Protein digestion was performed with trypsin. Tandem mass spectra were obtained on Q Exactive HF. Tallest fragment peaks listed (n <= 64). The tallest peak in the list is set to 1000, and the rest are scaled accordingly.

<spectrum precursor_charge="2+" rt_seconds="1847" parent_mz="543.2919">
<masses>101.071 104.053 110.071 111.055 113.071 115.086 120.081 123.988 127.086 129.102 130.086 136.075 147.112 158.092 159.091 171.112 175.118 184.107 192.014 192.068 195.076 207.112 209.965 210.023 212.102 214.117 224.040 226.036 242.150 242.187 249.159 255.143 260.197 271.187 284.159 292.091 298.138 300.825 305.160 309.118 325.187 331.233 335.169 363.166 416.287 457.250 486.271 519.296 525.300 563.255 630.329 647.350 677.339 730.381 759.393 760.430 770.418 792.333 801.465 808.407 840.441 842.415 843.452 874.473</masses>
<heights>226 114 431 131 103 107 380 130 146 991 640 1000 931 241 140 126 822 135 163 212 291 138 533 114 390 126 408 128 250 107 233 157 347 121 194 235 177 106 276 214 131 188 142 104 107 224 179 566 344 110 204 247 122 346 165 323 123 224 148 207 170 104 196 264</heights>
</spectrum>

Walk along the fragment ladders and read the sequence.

The precursor at m/z 543.2919 with charge 2+ has a neutral mass of 1084.569 Da.

The y series goes from the C-terminus, and its starting value is water plus a proton (19.018):
y1 147.112: +128.094 = K
y2 260.197: +113.085 = L/I
y3 331.233: +71.036 = A
y5 519.296: +188.063 = a gap, perhaps G + M, or S + T
y6 647.350: +128.054 = Q
y7 760.430: +113.080 = L/I
y8 874.473: +114.043 = N
Last y ion to whole peptide (MH+): 211.10 = a gap, perhaps N + P

What the steps support is [211.10 Da]NLQ[188.063 Da]ALK; they leave the rest open. Leu and Ile weigh the same, so both are written L.

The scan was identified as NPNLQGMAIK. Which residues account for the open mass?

NP accounts for the 211.10 gap (calc. 211.096).
GM accounts for the 188.063 gap (calc. 188.062).
The whole peptide comes to 1084.570 Da, against 1084.569 measured.

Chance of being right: 99%
Fragment matches: y1-H2O at 129.102 | y1 at 147.112 | y1-NH3 at 130.086 | y5 at 519.296 | b2 at 212.102 | y2 at 260.197 | y7 at 760.430 | b2-NH3 at 195.076 | y8 at 874.473 | y6 at 647.350 | immonium Q at 101.071 | b3-NH3 at 309.118 | y6-NH3 at 630.329 | y3 at 331.233 | y9^2+ at 486.271 | a2 at 184.107 | int. PNL at 325.187 | immonium M at 104.053 | y2-H2O at 242.187